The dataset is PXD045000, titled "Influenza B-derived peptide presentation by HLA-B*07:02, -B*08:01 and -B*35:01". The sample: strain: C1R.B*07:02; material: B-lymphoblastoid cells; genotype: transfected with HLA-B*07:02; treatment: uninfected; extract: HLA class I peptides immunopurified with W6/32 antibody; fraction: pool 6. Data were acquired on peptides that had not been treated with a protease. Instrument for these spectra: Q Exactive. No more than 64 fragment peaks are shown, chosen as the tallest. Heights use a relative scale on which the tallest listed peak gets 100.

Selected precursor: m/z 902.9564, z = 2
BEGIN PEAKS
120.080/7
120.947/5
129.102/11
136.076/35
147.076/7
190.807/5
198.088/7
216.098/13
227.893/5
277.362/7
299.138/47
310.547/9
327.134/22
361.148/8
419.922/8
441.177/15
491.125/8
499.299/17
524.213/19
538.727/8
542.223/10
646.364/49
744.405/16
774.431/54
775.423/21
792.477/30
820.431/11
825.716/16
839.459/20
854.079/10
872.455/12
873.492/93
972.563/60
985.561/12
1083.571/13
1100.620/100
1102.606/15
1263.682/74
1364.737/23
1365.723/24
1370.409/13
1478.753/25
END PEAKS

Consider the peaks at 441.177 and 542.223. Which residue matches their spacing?
Peak-to-peak difference 101.046; matches threonine (T), residue mass 101.048.

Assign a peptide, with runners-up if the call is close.
YYNTYQVVQFNRLP
How sure: near certain

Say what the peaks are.
ion	m/z
F immonium	120.080
Y immonium	136.076
int. NT-H2O	198.088
int. NT	216.098
a2	299.138
b2	327.134
b3	441.177
y4	499.299
b4-H2O	524.213
b4	542.223
y5	646.364
y6	774.431
y7	873.492
y8	972.563
y9	1100.620
y10	1263.682
y11	1364.737

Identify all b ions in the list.
b2, b3 and b4.

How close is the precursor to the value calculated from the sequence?
The deviation from the calculated m/z of 902.9545 is +2.1 ppm.

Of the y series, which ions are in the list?
y4, y5, y6, y7, y8, y9, y10 and y11.

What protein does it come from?
Ragulator complex protein LAMTOR3 (LAMTOR3, Q9UHA4), residues 74 to 87.